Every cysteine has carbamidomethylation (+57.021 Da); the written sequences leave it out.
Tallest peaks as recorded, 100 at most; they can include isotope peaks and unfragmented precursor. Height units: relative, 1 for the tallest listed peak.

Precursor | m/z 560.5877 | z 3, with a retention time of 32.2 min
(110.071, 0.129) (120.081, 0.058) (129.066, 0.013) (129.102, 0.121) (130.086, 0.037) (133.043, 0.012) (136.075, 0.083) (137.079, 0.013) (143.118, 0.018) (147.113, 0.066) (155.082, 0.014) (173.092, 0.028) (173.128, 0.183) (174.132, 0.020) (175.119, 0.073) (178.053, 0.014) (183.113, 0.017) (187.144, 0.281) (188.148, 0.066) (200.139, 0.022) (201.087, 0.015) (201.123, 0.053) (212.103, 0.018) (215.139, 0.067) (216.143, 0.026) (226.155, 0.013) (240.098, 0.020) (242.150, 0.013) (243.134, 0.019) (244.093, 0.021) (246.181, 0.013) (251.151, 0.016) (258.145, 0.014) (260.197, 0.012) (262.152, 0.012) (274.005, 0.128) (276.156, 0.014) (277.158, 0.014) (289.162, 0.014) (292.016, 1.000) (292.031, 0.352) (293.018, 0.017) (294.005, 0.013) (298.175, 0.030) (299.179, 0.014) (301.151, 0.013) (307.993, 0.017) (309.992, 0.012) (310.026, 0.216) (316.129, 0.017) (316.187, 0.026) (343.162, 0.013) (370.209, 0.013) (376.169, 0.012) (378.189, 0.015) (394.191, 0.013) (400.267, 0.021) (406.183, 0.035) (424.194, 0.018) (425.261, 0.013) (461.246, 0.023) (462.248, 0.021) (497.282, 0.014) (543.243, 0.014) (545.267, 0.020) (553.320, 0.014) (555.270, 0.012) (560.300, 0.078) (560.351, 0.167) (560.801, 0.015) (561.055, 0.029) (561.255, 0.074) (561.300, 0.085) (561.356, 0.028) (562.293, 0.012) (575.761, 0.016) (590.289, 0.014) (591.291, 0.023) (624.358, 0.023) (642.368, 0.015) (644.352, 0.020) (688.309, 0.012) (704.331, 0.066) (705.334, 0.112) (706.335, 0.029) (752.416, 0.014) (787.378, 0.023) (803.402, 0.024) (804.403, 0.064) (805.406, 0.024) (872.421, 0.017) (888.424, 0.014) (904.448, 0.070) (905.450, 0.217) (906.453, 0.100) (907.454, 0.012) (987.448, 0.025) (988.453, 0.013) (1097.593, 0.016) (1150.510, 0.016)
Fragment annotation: 136.075 Imm-Y, 137.079 Imm-Y 13C, 173.128 a2, 174.132 a2 13C, 175.119 y1, 183.113 b2-H2O, 201.123 b2, 400.267 y3, 497.282 y4-NH3, 575.761 y9^2+, 642.368 y5, 872.421 y7, 987.448 y8, 988.453 y8 13C, 1150.510 y9
Rank 1: SIEAEYDDDQNPKR 90%
Error: -1.3 ppm
Matched intensity: 11%
Backbone bonds with an ion: 7 of 13
Stretches of unproven order: S1-I2, E3-E5, Q10-N11, P12-K13
Another precursor seems to contribute: TITVNEAQSR, 2+, precursor 559.79. Ions: 215.139 b2, 262.152 y2, 316.187 b3, 461.246 y4, 590.289 y5, 704.331 y6, 803.402 y7, 904.448 y8

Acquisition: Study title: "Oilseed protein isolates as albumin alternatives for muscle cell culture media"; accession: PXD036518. Sample details: organism: Brassica napus; material: rapeseed protein isolate; extract: alkaline extraction, acid precipitation, soluble at pH 7.2, ultrafiltration 3 kDa. Proteins were proteolysed with trypsin. Mass spectrometer: Orbitrap Exploris 480. Fragmentation method: HCD.